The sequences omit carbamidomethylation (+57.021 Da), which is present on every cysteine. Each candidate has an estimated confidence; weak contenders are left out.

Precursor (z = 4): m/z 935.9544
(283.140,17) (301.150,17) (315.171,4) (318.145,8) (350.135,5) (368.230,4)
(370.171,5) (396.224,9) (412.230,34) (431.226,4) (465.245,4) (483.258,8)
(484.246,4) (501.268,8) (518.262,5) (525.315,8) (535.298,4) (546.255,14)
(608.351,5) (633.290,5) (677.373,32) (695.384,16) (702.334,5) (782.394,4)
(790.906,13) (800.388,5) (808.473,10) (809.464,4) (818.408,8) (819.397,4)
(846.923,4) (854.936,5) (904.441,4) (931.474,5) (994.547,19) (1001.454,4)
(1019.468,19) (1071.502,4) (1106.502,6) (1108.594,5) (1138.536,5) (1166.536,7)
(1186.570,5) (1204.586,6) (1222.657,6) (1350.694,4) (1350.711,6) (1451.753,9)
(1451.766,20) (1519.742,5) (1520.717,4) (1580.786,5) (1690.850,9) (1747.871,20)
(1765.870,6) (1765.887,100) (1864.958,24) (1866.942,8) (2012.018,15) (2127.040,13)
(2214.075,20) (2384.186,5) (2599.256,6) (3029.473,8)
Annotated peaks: 1747.871 b17-H2O; 283.140 b3-H2O; 301.150 b3; 396.224 b4-H2O; 818.408 b8; 501.268 b5; 483.258 b5-H2O; 1765.870 b17; 1204.586 b12; 1519.742 b15; 800.388 b8-H2O; 1186.570 b12-H2O; 484.246 b5-NH3
Potential peptides:
* VNSISPGYIDTGLSDFVGQETQDLWLSMIPMGRN: possible

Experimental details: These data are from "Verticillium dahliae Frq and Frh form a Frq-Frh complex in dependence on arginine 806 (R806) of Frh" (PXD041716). The sample derives from Verticillium dahliae JR2. Sample conditions: strain: JR2; material: mycelium; medium: simulated xylem medium; time: 2 days; extract: GFP pull-down eluate. Proteolytic enzyme: trypsin. These spectra were measured on Q Exactive HF. Multiply charged fragments may be listed at their singly charged m/z, since the data were charge-deconvoluted.